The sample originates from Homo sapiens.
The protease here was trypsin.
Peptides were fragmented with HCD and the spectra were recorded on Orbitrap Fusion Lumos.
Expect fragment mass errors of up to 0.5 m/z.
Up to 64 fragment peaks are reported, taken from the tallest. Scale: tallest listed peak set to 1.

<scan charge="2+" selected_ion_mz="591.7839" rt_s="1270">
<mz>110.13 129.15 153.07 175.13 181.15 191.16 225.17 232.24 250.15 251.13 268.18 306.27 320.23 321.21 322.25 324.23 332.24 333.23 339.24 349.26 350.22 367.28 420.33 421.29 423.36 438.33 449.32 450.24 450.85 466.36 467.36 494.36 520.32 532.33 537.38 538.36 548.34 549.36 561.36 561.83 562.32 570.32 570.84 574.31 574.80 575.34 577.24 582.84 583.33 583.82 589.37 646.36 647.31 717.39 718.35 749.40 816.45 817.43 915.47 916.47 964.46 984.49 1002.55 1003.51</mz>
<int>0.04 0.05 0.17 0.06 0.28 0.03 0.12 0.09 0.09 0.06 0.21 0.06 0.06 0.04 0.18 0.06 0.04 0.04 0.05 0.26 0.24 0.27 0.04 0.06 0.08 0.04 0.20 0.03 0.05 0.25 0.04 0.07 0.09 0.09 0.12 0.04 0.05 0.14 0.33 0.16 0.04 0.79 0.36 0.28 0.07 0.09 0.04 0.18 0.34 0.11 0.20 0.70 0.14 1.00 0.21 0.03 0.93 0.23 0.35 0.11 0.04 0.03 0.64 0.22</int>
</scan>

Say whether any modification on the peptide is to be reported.
Yes, it has carbamylation on the N-terminus.

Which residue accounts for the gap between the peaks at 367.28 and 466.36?
Gap 99.08: valine (V), residue mass 99.07.

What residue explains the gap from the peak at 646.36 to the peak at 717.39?
The residue matching the gap of 71.03 is alanine (A), residue mass 71.04.

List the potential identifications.
(carb)-HSVVAGGGGGEGR
Probability: 0.90
Alternative assignments: none found

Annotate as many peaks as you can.
175.13 is y1, 232.24 is y2, 532.33 is y6, 589.37 is y7, 646.36 is y8, 717.39 is y9, 816.45 is y10, 915.47 is y11, 1002.55 is y12, 181.15 is b1, 268.18 is b2, 367.28 is b3, 466.36 is b4, 537.38 is b5, 984.49 is y12-H2O, 250.15 is b2-H2O, 349.26 is b3-H2O, 520.32 is b5-NH3, 153.07 is a1, 339.24 is a3, 438.33 is a4, 449.32 is b4-NH3 or y11-H2O 2+, 582.84 is parent-H2O 2+, 110.13 is imm(H), 467.36 is b4 M+1, 538.36 is b5 M+1, 647.31 is y8 M+1, 718.35 is y9 M+1, 817.43 is y10 M+1, 916.47 is y11 M+1, 1003.51 is y12 M+1

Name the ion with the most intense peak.
For m/z 717.39, the assignment is y9: the last 9 residues (AGGGGGEGR), charge 1+.

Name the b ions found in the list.
b1, b2, b3, b4 and b5.